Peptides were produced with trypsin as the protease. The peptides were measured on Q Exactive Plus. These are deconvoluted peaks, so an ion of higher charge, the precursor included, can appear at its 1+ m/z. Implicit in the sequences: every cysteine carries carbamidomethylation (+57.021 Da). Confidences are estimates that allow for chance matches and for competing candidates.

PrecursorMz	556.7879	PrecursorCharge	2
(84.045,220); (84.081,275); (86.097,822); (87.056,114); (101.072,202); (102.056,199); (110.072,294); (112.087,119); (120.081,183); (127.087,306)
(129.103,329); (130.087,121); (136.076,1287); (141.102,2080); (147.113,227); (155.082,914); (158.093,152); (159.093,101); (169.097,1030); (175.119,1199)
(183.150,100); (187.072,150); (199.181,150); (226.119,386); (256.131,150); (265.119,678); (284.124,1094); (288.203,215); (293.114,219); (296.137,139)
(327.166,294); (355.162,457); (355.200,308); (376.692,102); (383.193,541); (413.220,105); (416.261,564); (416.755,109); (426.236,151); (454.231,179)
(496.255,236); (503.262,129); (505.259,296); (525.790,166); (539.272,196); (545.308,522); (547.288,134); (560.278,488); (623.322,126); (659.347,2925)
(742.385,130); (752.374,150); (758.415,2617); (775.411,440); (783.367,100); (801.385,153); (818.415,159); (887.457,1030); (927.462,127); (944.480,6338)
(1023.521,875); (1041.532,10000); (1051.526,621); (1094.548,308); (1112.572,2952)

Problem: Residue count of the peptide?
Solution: 10 residues long.

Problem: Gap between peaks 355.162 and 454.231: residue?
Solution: The step is 99.069; valine (V) has residue mass 99.068 and matches it.

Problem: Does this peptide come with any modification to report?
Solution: No, there is none to report.

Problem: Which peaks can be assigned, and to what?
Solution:
84.045: imm E-H2O
86.097: imm L/I
87.056: imm N
101.072: imm Q
102.056: imm E
112.087: imm R-NH3
127.087: internal PG-CO
141.102: a2
155.082: internal PG
158.093: y1-NH3
169.097: b2
175.119: y1
187.072: internal GE
226.119: b3
284.124: internal PGE
288.203: y2
327.166: a4
355.162: b4
383.193: internal PGEV
416.261: y3
426.236: a5
454.231: b5
545.308: y4
659.347: y5
758.415: y6
887.457: y7
944.480: y8
1023.521: y9-H2O
1041.532: y9
1112.572: parent

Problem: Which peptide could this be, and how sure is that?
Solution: APGEVNEQLR [very high]

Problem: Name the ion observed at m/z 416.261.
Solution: m/z 416.261 is labelled y3, which refers to the last 3 residues (QLR), charge 1+.

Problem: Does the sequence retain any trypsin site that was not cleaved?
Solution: Missed cleavages: none.

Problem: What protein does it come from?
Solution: 2-oxoglutarate carboxylase large subunit (cfiA, A0A072ZGL4), residues 382 to 391; it is shared, with other genes numbering 3.